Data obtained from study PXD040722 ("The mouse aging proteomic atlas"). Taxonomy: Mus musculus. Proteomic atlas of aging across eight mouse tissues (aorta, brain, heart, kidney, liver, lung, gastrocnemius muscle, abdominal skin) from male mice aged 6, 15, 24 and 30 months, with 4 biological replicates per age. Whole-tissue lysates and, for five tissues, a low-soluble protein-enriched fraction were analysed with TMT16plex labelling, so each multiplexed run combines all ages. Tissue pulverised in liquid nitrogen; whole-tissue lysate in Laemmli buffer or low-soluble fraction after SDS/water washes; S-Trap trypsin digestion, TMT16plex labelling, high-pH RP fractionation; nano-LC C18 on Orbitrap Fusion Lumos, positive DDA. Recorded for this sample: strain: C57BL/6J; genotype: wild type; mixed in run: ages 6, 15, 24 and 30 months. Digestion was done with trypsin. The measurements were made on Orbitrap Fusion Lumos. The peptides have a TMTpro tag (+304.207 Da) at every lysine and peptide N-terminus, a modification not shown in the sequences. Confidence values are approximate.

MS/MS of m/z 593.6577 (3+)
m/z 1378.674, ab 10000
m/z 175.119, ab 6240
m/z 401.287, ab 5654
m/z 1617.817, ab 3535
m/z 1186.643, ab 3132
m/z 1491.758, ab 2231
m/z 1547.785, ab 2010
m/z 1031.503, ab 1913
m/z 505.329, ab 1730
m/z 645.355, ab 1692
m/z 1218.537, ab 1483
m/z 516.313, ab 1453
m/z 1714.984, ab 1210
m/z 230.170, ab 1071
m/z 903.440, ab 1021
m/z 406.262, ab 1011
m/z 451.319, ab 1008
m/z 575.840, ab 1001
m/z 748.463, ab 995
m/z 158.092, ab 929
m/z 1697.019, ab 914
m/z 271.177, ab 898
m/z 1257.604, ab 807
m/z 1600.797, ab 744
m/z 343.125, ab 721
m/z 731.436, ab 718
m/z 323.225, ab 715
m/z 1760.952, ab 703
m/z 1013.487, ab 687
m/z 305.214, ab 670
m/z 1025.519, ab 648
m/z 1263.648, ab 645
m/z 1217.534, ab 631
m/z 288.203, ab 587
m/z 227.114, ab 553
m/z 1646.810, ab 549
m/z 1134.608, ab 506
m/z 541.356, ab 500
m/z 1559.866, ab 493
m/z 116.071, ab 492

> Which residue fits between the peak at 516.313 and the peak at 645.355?
The spacing of 129.042 matches glutamate (E), whose residue mass is 129.043.

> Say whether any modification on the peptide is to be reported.
Nope.

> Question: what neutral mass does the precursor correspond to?
M = (m/z − 1.00728) × 3 = 1777.951 Da.

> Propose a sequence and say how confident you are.
1. TVSRQEEEDLLR 99%

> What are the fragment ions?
{"1378.674": "b9", "175.119": "y1", "401.287": "y3", "1491.758": "b10", "1031.503": "y8", "505.329": "b2", "645.355": "y5", "516.313": "y4", "903.440": "y7", "406.262": "b1", "748.463": "b4", "158.092": "y1-NH3", "271.177": "y2-NH3", "1257.604": "y10-NH3", "731.436": "b4-NH3", "1013.487": "y8-H2O", "305.214": "intact tag", "1263.648": "b8", "288.203": "y2", "1134.608": "b7"}

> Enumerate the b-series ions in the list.
b1, b2, b4, b7, b8, b9 and b10.

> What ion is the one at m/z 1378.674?
m/z 1378.674 is b9: the first 9 residues (TVSRQEEED), charge 1+.